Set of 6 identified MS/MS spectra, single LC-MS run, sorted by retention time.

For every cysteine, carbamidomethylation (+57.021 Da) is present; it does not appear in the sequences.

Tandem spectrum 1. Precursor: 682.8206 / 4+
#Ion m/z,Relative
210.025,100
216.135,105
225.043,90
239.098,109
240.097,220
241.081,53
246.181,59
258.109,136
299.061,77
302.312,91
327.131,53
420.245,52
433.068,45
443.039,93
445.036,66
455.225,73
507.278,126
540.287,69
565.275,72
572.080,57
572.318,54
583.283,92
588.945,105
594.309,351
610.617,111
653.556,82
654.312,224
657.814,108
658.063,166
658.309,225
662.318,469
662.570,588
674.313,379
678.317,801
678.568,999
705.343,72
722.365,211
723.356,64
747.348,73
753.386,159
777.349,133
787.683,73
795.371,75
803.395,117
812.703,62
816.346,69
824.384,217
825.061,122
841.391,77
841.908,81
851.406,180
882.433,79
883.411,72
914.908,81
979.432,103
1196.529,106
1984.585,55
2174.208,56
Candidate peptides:
1. EQSKQAVEM(+15.99)KNDKSEEEQSSSSVK 99%
Bonds covered: 13 of 23
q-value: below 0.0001
From protein: Heterogeneous nuclear ribonucleoproteins C1/C2 (HNRNPC, P07910)
Protein's organism: Homo sapiens
Matched peaks: internal SK at 216.14, b2-H2O at 240.10, b2-NH3 at 241.08, y2 at 246.18, b2 at 258.11, b3-H2O at 327.13, y4 at 420.25, b4-H2O at 455.23, y5 at 507.28, b5-H2O at 583.28, y6 at 594.31, b6-H2O at 654.31, parent-H2O^4 at 678.32, parent-NH3^4 at 678.57, y7-NH3 at 705.34, y7 at 722.37, b7-H2O at 753.39, y14^2 at 777.35, y21^3 at 795.37, y22^3 at 824.38, y15^2 at 841.39, y8 at 851.41, b8-H2O at 882.43, b8-NH3 at 883.41, y16^2 at 914.91, y17^2 at 979.43, y11 at 1196.53

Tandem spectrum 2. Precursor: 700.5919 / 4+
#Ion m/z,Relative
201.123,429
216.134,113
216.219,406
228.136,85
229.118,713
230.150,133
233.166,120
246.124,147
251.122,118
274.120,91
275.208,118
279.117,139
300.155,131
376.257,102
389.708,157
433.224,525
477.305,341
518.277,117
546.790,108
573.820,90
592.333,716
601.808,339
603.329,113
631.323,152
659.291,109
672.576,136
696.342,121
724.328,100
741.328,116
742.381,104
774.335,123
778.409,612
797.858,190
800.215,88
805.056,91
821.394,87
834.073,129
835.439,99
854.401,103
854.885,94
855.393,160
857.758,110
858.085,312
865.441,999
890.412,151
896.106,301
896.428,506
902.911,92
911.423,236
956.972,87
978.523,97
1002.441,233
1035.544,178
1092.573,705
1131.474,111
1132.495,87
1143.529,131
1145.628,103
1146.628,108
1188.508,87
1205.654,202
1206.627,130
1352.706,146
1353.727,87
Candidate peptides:
1. IDASKNEEDEGKMFIGGLSWDTTKK 99%
Bonds covered: 20 of 24
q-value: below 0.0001
From protein: Isoform 2 of Heterogeneous nuclear ribonucleoprotein D0 (HNRNPD, Q14103-2)
Protein's organism: Homo sapiens
Matched peaks: a2 at 201.12, internal SK at 216.13, internal IGG at 228.14, b2 at 229.12, y4-H2O^2 at 230.15, internal SW-CO at 246.12, internal MF-CO at 251.12, internal SW at 274.12, y2 at 275.21, internal MF at 279.12, b3 at 300.16, y3 at 376.26, y6^2 at 389.71, y7^2 at 433.22, y4 at 477.31, y9^2 at 518.28, y10^2 at 546.79, y5 at 592.33, y11^2 at 603.33, parent-NH3^4 at 696.34, b13^2 at 724.33, y13^2 at 742.38, y6 at 778.41, b14^2 at 797.86, y21^3 at 805.06, y22^3 at 834.07, b15^2 at 854.40, y23^3 at 857.76, y23^3 M+1 at 858.09, y7 at 865.44, y24^3 at 896.11, b17-NH3^2 at 902.91, b17^2 at 911.42, y17^2 at 956.97, y8 at 978.52, b9 at 1002.44, y9 at 1035.54, y10 at 1092.57, b10 at 1131.47, b11 at 1188.51, y11 at 1205.65, y12 at 1352.71

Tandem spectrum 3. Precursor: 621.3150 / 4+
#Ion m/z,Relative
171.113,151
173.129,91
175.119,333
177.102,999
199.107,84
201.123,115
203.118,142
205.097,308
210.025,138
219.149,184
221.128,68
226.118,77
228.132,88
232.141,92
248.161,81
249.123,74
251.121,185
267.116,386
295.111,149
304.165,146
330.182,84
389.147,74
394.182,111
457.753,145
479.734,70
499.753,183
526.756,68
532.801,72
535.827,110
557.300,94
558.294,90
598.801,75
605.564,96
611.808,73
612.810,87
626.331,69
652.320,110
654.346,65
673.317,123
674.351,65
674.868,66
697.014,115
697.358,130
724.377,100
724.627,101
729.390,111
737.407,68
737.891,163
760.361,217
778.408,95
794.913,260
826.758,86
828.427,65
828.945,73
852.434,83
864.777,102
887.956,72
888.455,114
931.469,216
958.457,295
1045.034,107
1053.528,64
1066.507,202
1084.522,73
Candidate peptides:
1. M(+15.99)FVGGLSWDTSKKDLKDYFTK 99%
Bonds covered: 10 of 20
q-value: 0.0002
From protein: Heterogeneous nuclear ribonucleoprotein A/B (HNRNPAB, Q99729)
Protein's organism: Homo sapiens
Matched peaks: internal GGL at 228.13, y2 at 248.16, a2 at 267.12, b2 at 295.11, internal FVG at 304.17, b3-CH4SO at 330.18, internal SWD at 389.15, b3 at 394.18, y7^2 at 457.75, y4 at 558.29, y5 at 673.32, y12^2 at 737.41, y13^2 at 794.91, y14^2 at 887.96, y14^2 M+1 at 888.46, y15^2 at 931.47, y18^2 at 1045.03

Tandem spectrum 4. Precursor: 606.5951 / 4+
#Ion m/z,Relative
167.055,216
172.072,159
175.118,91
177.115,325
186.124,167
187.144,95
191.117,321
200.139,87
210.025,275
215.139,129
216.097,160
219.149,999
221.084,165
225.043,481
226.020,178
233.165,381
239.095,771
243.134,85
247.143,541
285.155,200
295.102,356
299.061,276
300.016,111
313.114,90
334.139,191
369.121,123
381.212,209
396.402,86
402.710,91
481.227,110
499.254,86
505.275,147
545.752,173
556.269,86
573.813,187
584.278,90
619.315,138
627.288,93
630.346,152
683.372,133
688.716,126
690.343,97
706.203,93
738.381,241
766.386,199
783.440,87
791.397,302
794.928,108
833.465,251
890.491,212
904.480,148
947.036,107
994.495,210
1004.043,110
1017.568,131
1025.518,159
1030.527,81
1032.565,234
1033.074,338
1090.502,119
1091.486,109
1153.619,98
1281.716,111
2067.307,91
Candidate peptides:
1. VFIGNLNTALVKKSDVETIFSK 90%
Bonds covered: 10 of 21
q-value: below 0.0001
From protein: RNA-binding protein Raly (RALY, Q9UKM9)
Protein's organism: Homo sapiens
Matched peaks: a2 at 219.15, b2 at 247.14, internal IGN at 285.16, y3 at 381.21, y19^3 at 688.72, y15^2 at 833.47, y16^2 at 890.49, y17^2 at 947.04, y18^2 at 1004.04, y9 at 1025.52, y19^2 at 1032.57, y19^2 M+1 at 1033.07, y10 at 1153.62, y11 at 1281.72

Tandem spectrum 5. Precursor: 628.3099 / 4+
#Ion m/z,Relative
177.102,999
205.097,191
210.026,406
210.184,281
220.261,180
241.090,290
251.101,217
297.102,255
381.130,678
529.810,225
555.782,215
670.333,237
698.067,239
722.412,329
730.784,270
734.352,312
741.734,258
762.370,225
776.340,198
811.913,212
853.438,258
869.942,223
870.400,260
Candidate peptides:
1. GFGFVTYATVEEVDAAMNARPHK 90%
Bonds covered: 6 of 22
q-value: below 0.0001
Matched peaks: a2 at 177.10, b2 at 205.10, y10^2 at 555.78, y6 at 722.41, y13^2 at 734.35, y7 at 853.44, y16^2 at 869.94

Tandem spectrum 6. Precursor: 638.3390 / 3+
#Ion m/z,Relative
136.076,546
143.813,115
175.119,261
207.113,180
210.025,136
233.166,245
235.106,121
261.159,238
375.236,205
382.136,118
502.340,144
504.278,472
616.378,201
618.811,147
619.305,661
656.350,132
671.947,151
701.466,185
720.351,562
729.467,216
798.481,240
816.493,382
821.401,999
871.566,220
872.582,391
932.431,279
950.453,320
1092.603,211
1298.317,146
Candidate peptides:
1. KLFIGGLSFETTDESLR 99%
Bonds covered: 11 of 16
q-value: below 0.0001
Matched peaks: y1 at 175.12, internal SF-CO at 207.11, internal LF-CO at 233.17, internal SF at 235.11, internal LF at 261.16, y3 at 375.24, b4 at 502.34, y4 at 504.28, b6 at 616.38, y5 at 619.31, y6 at 720.35, b7 at 729.47, b8-H2O at 798.48, b8 at 816.49, y7 at 821.40, y8-H2O at 932.43, y8 at 950.45, b10 at 1092.60

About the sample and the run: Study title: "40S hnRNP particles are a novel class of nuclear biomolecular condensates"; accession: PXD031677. The sample originates from Homo sapiens. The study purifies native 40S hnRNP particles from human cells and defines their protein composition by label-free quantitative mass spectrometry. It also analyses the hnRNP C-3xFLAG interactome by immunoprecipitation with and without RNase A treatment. Digested with trypsin.